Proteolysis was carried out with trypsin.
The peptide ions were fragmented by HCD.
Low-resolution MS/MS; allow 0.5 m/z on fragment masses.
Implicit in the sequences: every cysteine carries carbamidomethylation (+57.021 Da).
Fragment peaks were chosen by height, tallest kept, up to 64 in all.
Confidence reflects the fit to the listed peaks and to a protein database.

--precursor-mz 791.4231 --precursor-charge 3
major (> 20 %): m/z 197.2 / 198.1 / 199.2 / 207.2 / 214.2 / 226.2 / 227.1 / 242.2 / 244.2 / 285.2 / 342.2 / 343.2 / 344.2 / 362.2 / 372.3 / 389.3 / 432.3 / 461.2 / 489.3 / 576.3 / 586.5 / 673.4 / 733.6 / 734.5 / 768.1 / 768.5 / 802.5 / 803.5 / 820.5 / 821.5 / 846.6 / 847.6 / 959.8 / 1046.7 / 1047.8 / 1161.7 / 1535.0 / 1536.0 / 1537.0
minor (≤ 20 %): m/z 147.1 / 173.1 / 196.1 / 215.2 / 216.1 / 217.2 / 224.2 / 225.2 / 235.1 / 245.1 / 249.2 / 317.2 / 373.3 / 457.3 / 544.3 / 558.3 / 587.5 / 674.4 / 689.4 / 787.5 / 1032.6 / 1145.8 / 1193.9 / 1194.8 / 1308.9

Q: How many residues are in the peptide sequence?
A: Number of residues: 21.

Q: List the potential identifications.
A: QLFSGGTFPEDFSILFTIKPK (firm, 99%)

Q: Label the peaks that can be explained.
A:
214.2 a2
244.2 y2
1536.0 y13 isotope
372.3 y3
242.2 b2
733.6 y6
1535.0 y13
820.5 b15(2+) or b8-H2O
1046.7 y9
846.6 y7
586.5 y5
226.2 y2-H2O
847.6 y7 isotope
734.5 y6 isotope
673.4 b7-H2O
1047.8 y9 isotope
768.1 y13(2+)
959.8 y8
389.3 b3
224.2 b2-H2O
1308.9 y11
587.5 y5 isotope
147.1 y1
1193.9 y10
373.3 y3 isotope